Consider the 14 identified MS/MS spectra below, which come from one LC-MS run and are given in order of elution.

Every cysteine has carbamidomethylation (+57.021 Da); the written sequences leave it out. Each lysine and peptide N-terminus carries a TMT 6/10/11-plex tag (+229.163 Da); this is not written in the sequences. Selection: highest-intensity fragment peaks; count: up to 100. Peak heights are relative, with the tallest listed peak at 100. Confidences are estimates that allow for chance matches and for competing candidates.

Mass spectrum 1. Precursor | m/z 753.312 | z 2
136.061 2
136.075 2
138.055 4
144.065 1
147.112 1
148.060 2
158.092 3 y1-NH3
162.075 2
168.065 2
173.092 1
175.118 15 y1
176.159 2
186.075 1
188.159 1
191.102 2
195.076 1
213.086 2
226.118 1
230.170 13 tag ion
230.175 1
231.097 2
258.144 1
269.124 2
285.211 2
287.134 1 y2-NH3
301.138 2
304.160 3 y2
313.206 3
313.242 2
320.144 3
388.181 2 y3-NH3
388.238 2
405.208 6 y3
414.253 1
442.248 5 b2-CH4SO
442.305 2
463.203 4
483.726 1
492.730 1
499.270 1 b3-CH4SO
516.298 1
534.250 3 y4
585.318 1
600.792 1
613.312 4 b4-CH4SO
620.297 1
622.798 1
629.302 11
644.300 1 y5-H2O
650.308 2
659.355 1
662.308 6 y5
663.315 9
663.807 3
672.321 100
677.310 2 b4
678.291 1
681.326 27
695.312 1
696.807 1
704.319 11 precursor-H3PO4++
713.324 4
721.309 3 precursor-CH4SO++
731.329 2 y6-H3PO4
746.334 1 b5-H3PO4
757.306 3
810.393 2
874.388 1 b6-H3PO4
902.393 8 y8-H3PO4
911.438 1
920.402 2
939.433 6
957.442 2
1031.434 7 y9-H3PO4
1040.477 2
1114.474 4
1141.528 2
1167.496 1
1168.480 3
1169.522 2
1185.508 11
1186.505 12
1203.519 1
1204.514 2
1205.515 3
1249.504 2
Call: M[Oxidation]EGNS[Phospho]QETER (0.99)
Explained intensity: 26%
Bonds covered: 6 of 9
Protein: snRNA-activating protein complex subunit 1 (SNAPC1, Q16533)
Organism: Homo sapiens
Observed mass: 1504.609 Da

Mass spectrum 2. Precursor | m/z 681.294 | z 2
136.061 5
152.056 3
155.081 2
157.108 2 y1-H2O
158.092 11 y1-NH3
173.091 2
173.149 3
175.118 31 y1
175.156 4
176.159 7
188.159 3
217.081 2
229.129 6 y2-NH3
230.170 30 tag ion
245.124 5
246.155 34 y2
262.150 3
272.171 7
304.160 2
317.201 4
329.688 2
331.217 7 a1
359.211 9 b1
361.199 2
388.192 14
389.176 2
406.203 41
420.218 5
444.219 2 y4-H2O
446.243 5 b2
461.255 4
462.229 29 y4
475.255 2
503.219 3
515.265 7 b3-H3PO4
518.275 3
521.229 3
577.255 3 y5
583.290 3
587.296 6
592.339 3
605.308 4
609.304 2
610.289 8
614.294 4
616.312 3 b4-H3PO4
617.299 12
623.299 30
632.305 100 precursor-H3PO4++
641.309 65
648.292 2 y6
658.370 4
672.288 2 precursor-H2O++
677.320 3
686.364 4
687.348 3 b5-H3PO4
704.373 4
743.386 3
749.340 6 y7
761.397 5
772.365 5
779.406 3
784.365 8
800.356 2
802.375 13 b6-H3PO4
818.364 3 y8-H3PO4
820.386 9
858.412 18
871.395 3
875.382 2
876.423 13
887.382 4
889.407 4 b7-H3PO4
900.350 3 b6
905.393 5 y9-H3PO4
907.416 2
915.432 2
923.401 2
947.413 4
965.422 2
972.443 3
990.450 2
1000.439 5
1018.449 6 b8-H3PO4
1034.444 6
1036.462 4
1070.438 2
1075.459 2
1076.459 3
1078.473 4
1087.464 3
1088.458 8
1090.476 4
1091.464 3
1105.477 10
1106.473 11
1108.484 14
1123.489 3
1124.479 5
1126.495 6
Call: ESS[Phospho]TADSEAR (0.98)
Explained intensity: 41%
Bonds covered: 8 of 9
Protein: Large subunit GTPase 1 homolog (LSG1, Q9H089)
Organism: Homo sapiens
Observed mass: 1360.573 Da

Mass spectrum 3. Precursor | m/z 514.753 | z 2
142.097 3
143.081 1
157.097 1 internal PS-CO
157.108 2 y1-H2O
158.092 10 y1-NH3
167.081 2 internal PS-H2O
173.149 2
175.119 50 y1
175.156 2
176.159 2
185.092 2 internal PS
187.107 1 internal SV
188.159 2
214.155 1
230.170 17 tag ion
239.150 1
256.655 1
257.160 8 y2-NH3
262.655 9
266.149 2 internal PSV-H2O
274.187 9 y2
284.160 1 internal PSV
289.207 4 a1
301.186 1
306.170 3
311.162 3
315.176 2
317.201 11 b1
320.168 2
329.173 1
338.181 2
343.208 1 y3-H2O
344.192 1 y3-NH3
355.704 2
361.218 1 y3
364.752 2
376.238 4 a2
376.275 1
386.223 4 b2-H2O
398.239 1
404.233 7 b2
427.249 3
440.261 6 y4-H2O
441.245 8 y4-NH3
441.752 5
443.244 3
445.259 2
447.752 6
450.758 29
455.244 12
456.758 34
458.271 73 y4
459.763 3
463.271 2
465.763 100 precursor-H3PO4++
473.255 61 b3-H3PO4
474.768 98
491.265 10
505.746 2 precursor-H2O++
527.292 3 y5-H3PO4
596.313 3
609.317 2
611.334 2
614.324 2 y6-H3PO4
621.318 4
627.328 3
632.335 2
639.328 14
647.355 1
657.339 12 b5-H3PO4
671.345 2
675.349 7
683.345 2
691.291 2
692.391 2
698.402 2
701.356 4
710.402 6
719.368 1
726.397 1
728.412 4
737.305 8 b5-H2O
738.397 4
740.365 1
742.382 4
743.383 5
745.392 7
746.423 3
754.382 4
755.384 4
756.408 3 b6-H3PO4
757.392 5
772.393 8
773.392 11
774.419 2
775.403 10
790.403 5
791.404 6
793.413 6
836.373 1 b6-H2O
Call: SSS[Phospho]PSVR (0.99)
Explained intensity: 51%
Bonds covered: 6 of 6
Observed mass: 1027.491 Da

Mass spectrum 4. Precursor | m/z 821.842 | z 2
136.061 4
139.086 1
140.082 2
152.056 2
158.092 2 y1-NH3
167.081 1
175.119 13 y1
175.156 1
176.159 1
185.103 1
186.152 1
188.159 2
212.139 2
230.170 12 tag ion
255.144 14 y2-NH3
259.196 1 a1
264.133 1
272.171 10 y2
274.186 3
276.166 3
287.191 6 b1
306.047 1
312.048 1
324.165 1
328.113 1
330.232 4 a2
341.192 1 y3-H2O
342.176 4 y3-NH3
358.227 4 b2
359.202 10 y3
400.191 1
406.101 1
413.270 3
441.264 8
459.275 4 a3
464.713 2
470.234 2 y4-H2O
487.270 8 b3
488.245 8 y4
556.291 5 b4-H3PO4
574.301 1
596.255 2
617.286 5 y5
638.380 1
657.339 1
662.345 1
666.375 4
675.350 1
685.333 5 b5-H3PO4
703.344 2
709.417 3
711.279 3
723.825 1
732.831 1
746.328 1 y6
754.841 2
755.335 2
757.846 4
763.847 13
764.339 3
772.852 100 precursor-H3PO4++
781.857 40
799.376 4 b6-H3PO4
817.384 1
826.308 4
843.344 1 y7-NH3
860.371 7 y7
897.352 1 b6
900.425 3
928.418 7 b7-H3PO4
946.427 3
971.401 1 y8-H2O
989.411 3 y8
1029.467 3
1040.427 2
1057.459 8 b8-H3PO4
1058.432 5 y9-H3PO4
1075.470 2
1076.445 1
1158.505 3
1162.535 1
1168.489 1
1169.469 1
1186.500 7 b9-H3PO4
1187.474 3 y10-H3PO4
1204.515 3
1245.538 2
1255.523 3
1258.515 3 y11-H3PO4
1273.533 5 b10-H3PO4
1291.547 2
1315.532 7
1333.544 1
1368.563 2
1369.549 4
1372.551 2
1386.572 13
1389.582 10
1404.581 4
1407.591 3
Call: GAES[Phospho]ENEEESPR (0.99)
Explained intensity: 56%
Bonds covered: 11 of 11
Protein: Zinc finger protein 629 (ZNF629, Q9UEG4)
Organism: Homo sapiens
Observed mass: 1641.669 Da

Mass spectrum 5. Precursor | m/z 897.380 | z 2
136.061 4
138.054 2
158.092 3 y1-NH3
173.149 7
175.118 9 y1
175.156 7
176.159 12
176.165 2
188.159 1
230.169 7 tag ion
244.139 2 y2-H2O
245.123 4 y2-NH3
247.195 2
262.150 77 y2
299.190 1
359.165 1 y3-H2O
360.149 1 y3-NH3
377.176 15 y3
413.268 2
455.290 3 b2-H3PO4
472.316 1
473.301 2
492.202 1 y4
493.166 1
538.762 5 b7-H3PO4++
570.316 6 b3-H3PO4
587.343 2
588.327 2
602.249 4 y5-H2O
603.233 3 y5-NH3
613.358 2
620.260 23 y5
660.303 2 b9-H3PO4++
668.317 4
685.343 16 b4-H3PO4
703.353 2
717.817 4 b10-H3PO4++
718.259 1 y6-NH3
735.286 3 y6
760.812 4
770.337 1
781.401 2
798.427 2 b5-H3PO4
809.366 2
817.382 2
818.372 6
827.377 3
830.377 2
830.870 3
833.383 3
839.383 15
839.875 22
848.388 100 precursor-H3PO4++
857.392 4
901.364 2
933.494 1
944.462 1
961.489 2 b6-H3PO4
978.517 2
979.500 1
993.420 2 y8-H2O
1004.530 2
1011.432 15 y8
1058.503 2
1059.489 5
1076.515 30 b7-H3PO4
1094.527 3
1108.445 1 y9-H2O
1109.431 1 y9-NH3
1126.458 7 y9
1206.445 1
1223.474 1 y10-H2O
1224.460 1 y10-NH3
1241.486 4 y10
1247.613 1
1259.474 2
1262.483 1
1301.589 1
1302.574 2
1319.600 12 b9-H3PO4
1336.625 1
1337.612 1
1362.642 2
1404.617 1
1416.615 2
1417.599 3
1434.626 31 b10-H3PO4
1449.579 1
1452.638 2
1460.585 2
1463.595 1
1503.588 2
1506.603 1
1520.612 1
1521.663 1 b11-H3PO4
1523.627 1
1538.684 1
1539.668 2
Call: S[Phospho]RDDLYDQDDSR (0.99)
Explained intensity: 70%
Bonds covered: 9 of 11
Protein: Lipolysis-stimulated lipoprotein receptor (LSR, Q86X29)
Organism: Homo sapiens
Observed mass: 1792.745 Da

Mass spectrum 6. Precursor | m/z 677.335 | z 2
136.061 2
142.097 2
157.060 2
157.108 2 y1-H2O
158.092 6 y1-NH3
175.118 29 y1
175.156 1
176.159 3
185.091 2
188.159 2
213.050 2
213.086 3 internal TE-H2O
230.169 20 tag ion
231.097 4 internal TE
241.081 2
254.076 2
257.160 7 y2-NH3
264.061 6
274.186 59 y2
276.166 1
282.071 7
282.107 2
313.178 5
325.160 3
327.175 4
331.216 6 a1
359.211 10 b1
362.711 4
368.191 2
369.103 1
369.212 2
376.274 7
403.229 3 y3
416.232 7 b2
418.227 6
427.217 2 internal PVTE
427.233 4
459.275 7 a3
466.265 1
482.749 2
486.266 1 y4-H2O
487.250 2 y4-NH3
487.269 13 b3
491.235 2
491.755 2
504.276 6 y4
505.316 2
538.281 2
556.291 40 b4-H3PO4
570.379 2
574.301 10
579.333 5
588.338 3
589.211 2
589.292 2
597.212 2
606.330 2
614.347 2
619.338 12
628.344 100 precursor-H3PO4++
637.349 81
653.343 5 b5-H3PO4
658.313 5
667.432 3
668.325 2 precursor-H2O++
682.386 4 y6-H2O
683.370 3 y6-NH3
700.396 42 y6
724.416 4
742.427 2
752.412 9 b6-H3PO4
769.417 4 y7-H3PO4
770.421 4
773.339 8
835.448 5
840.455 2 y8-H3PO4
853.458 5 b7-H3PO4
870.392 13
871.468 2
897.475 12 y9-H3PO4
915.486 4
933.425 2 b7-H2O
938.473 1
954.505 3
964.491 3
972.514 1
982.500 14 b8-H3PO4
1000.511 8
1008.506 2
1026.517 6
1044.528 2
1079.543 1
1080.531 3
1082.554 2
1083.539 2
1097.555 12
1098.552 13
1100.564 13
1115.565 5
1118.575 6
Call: EGAS[Phospho]PVTEVR (0.99)
Explained intensity: 56%
Bonds covered: 8 of 9
Protein: Zinc finger and BTB domain-containing protein 21 (ZBTB21, Q9ULJ3)
Organism: Homo sapiens
Observed mass: 1352.655 Da

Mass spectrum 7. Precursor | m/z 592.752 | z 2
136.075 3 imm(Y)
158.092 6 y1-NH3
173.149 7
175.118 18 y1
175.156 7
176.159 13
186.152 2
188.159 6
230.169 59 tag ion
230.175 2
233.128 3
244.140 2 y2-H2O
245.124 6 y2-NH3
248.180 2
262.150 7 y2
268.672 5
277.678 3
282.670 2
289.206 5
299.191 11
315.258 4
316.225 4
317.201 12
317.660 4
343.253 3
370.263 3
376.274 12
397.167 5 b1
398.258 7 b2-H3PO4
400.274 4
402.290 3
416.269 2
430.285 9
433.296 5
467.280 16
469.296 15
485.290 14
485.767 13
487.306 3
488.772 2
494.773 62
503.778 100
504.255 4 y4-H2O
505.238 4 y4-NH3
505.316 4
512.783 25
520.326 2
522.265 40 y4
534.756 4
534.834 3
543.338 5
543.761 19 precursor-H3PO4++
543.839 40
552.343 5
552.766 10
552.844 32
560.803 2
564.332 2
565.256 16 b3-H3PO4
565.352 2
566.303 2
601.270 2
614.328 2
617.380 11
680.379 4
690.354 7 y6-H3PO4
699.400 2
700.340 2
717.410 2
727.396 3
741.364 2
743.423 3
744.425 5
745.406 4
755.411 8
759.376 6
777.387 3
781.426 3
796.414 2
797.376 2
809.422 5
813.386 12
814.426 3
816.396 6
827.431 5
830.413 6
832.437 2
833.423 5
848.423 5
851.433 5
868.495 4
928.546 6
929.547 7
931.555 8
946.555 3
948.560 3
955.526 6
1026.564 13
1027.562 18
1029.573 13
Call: S[Phospho]VS[Phospho]PYSR (0.99)
Explained intensity: 23%
Bonds covered: 4 of 6
Protein: Cyclin-dependent kinase 12 (CDK12, Q9NYV4)
Organism: Homo sapiens
Observed mass: 1183.489 Da

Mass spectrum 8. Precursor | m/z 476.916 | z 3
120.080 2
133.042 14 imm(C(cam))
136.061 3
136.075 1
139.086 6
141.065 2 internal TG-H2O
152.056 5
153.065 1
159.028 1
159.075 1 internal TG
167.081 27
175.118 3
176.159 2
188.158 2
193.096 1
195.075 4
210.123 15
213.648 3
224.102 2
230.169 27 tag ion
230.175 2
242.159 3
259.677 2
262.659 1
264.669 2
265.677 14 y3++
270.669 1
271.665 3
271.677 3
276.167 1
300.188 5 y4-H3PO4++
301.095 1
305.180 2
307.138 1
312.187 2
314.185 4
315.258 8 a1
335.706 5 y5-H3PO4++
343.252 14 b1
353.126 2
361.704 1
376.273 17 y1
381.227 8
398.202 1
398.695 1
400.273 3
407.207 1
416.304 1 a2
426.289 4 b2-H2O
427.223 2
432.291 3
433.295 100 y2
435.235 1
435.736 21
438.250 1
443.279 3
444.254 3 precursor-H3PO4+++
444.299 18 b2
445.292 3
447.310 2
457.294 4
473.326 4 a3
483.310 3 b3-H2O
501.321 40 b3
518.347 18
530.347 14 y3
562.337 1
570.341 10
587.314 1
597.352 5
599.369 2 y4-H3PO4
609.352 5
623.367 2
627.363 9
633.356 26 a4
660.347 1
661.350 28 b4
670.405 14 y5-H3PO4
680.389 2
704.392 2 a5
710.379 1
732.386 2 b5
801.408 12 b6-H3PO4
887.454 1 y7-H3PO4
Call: ITGCAS[Phospho]PGK (0.99)
Explained intensity: 64%
Bonds covered: 8 of 8
Protein: T-complex protein 1 subunit delta (CCT4, P50991)
Organism: Homo sapiens
Observed mass: 1427.726 Da

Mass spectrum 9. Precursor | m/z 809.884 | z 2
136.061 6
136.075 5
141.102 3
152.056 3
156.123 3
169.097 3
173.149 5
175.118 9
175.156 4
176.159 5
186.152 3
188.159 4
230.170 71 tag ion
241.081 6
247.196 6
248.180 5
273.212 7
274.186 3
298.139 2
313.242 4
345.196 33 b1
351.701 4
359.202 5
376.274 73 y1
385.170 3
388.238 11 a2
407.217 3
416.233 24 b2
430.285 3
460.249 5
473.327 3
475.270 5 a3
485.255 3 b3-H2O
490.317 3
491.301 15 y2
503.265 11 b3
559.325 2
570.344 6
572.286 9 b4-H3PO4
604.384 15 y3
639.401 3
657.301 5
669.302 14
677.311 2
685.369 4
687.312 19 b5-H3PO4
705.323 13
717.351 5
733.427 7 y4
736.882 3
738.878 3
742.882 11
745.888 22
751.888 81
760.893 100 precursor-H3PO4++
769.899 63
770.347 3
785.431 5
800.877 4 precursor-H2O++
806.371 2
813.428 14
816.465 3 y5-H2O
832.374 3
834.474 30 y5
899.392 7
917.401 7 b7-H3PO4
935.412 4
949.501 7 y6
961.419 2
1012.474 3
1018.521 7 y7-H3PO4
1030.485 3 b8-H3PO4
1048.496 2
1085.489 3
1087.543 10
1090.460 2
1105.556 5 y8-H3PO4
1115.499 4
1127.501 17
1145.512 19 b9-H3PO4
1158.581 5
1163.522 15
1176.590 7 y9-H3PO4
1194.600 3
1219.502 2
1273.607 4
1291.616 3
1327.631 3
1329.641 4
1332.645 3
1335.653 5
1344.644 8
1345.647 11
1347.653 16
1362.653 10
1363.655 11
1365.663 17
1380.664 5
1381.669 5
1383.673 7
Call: DASS[Phospho]DTELDK (0.98)
Explained intensity: 46%
Bonds covered: 9 of 9
Protein: Zinc finger protein ZFPM2 (ZFPM2, Q8WW38)
Organism: Homo sapiens
Observed mass: 1617.753 Da

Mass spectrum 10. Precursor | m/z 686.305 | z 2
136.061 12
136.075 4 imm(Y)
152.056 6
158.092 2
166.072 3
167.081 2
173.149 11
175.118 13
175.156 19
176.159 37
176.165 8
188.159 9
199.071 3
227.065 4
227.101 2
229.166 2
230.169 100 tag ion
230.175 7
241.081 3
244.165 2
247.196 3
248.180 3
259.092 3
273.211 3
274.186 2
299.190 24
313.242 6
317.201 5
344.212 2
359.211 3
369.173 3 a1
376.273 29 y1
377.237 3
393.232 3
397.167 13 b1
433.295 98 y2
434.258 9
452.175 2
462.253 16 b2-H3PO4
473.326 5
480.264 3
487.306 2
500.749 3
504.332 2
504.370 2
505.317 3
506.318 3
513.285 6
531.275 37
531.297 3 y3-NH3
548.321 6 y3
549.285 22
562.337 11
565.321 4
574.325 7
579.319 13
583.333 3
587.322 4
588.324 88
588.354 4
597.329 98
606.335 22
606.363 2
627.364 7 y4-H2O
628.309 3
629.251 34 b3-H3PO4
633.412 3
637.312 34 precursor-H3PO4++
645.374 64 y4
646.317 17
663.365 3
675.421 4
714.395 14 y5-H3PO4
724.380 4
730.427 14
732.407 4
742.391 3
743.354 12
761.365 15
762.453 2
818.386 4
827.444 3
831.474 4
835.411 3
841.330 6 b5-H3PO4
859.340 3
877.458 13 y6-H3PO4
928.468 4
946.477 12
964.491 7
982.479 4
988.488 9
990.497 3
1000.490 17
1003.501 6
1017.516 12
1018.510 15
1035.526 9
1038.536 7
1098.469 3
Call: S[Phospho]YS[Phospho]PDGK (0.99)
Explained intensity: 37%
Bonds covered: 5 of 6
Protein: Matrin-3 (MATR3, P43243)
Organism: Homo sapiens
Observed mass: 1370.595 Da

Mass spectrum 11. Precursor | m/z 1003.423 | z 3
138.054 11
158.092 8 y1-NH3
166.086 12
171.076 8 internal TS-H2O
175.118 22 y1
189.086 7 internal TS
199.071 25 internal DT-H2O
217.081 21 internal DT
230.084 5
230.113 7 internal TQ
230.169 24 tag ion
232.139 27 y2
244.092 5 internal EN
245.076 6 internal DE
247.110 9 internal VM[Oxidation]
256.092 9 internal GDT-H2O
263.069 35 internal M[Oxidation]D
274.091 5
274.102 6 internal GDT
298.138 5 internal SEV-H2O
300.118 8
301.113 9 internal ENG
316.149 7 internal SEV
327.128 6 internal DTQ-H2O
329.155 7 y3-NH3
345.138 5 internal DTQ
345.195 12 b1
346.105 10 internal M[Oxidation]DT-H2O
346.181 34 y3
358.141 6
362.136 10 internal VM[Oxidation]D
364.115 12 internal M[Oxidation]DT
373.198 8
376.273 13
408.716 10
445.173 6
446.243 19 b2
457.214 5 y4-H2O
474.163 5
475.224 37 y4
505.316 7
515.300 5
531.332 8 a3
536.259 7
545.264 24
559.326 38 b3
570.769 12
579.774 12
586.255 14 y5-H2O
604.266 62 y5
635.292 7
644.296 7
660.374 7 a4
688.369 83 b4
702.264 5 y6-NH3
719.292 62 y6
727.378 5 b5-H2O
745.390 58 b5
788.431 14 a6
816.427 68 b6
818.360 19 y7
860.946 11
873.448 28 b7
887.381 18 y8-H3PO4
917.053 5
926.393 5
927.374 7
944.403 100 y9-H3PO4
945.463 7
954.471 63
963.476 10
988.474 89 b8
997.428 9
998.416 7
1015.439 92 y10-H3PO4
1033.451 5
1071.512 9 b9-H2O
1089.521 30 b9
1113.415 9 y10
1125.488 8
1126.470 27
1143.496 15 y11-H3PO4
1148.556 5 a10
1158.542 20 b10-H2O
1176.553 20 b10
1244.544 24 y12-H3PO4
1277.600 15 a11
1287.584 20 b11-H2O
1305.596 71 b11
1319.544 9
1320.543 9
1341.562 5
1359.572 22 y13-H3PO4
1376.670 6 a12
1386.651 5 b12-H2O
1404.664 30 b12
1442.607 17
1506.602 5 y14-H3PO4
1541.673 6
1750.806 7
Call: DTLEGAGDTSEVM[Oxidation]DTQAGS[Phospho]VDEENGR (0.99)
Explained intensity: 79%
Bonds covered: 20 of 25
Protein: Set1/Ash2 histone methyltransferase complex subunit ASH2 (ASH2L, Q9UBL3)
Organism: Homo sapiens
Observed mass: 3007.247 Da

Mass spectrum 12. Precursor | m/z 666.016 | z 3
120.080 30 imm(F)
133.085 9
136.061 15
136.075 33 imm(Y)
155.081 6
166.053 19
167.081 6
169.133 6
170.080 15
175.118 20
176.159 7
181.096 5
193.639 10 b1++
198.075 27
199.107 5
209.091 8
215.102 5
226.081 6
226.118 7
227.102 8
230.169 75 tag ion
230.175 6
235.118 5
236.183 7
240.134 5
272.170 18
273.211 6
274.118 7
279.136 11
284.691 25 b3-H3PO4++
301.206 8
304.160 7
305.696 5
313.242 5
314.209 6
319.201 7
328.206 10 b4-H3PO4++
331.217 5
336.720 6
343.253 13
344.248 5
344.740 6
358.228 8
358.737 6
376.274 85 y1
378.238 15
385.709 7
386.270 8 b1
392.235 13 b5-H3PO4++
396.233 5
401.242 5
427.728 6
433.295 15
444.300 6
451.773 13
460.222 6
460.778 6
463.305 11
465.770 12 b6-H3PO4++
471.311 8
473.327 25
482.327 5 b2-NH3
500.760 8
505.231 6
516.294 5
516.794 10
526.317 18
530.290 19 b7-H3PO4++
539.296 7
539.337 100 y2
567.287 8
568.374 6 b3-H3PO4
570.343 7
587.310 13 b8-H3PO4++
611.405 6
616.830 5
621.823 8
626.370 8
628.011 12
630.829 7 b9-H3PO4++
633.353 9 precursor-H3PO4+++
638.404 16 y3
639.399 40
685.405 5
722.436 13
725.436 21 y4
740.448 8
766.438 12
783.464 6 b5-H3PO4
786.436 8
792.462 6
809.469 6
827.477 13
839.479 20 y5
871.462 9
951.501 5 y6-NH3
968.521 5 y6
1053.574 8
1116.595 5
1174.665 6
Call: RLS[Phospho]SQFENSVYK (0.95)
Explained intensity: 43%
Bonds covered: 7 of 11
Protein: MORC family CW-type zinc finger protein 3 (MORC3, Q14149)
Organism: Homo sapiens
Observed mass: 1995.026 Da

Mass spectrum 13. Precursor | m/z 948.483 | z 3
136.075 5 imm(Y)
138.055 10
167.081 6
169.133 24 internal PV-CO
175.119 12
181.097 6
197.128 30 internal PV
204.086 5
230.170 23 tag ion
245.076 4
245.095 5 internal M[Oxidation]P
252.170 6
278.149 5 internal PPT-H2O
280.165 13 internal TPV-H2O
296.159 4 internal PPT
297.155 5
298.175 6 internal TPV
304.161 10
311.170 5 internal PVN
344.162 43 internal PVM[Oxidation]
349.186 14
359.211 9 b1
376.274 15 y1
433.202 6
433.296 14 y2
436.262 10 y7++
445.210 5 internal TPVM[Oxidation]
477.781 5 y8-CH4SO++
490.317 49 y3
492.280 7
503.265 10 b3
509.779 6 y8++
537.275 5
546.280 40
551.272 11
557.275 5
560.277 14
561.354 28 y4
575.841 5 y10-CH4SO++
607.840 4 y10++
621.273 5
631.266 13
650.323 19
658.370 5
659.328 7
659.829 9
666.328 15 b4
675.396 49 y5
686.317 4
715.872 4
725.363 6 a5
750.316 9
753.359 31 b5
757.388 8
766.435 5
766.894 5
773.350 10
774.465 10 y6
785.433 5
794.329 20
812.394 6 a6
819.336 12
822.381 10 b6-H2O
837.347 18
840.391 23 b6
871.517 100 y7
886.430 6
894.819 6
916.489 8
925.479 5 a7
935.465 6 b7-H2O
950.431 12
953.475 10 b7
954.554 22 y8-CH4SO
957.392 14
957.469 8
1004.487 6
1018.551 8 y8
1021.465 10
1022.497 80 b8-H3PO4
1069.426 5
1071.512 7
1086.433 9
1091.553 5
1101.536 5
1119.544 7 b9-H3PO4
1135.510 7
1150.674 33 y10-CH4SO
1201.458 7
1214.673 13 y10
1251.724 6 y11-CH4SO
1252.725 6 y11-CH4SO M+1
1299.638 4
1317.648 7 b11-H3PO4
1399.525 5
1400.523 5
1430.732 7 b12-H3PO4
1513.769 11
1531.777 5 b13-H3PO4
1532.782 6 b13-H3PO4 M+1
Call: EGSYSSLS[Phospho]PPTLTPVM[Oxidation]PVNAGGK (0.99)
Explained intensity: 63%
Bonds covered: 15 of 22
Protein: Probable JmjC domain-containing histone demethylation protein 2C (JMJD1C, Q15652)
Organism: Homo sapiens
Observed mass: 2842.427 Da

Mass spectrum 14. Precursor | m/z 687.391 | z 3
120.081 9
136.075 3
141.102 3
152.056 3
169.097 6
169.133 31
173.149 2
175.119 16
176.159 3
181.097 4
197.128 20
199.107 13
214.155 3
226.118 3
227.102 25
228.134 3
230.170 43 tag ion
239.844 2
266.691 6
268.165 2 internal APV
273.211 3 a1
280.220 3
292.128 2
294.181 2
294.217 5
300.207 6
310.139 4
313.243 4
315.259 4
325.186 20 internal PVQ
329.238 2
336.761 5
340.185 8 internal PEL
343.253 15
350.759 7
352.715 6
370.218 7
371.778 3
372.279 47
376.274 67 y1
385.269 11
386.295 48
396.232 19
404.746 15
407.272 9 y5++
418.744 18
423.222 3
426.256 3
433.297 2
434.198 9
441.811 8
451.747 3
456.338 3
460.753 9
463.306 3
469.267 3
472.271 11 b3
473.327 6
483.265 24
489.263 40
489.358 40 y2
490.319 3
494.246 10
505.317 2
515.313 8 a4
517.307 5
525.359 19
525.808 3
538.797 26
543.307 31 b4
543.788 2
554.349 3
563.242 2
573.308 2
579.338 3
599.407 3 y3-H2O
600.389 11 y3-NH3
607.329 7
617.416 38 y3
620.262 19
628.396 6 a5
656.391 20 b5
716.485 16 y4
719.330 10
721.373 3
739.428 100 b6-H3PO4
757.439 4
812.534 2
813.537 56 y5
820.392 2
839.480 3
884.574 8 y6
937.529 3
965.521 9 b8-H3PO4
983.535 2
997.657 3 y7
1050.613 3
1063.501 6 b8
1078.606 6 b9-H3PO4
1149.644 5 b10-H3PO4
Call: AGNALT[Phospho]PELAPVQIK (0.99)
Explained intensity: 45%
Bonds covered: 10 of 14
Protein: TCF3 fusion partner (TFPT, P0C1Z6)
Organism: Homo sapiens
Observed mass: 2059.151 Da

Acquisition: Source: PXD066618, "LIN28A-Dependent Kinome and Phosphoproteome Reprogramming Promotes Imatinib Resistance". Species: Homo sapiens. The study compares the proteome and phosphoproteome of the K562 chronic myeloid leukemia cell line with an imatinib-resistant derivative (ImR), cultured with or without imatinib, to find mediators of tyrosine kinase inhibitor resistance. Further TMT plexes compare ImR cells with LIN28A shRNA knockdown against scrambled control, and K562 cells overexpressing LIN28A against empty vector. Each run is a high-pH fraction of one multiplexed TMT-11plex pool, so conditions are mixed within each run. The sample: material: cells; medium: IMDM with GlutaMAX and 10% fetal bovine serum; extract: pSer/pThr phosphopeptides (Ti4+-IMAC). Proteolytic enzyme: trypsin. Acquired on Q Exactive Plus with HCD.